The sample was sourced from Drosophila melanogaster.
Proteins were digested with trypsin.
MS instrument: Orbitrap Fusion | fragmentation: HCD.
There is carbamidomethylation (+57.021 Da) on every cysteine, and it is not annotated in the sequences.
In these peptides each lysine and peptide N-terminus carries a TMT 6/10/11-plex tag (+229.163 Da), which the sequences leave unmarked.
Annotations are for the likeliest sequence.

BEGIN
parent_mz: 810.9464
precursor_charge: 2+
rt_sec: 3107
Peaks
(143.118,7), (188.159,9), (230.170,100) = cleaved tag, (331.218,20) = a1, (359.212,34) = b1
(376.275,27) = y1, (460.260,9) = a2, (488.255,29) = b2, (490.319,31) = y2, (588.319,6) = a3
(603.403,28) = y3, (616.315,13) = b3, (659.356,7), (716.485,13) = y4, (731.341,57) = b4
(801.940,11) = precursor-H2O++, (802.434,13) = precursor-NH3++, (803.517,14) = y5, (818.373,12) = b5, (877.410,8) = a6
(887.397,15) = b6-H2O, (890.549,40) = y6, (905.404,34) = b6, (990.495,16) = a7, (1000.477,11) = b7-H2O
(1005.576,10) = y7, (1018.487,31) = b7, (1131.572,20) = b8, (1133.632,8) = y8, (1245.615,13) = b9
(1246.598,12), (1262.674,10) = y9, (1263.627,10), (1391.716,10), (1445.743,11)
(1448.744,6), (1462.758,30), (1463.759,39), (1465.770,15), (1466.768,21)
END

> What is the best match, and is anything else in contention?
* EEQDSSLLNK (confidence 99%)